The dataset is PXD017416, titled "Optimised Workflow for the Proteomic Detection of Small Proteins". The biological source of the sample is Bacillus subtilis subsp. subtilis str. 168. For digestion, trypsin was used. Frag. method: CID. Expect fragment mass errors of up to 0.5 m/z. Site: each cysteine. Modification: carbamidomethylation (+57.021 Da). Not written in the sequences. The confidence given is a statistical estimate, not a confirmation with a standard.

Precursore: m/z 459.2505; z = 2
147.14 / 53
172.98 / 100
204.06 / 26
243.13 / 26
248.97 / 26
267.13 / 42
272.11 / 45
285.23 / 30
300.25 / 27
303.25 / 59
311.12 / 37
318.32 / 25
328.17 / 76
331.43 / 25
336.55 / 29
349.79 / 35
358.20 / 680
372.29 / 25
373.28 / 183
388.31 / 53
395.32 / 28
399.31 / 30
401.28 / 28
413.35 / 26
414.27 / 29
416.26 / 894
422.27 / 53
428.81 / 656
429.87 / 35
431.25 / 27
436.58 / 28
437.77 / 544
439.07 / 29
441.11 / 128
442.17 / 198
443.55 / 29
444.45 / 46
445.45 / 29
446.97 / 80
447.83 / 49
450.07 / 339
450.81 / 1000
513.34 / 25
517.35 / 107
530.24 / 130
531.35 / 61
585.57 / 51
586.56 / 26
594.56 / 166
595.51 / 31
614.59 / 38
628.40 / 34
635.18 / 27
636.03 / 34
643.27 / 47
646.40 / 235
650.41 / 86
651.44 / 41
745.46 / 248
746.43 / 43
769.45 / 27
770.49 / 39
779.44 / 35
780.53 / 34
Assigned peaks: 147.14 is y1 +K | 388.31 is y3 +LK | 517.35 is y4 +E | 646.40 is y5 +E | 745.46 is y6 +V | 172.98 is b1 +(carb)-E | 272.11 is b2 +V | 401.28 is b3 +E | 530.24 is b4 +E | 643.27 is b5 +L | 628.40 is y5-H2O | 373.28 is a3 or y6 2+ | 450.07 is prec-H2O 2+ | 531.35 is b4 13C | 746.43 is y6 13C
Proposed peptide: (carb)-EVEELKK
Match probability: 90%
Elemental formula: C39H68N10O15; Calculated mass: 916.4866 Da; Precursor mass error: -0.1 ppm; Intensity explained: 23%; Protein match: Bifunctional protein FolD (folD, P54382); Location: 22-28; Species: Bacillus subtilis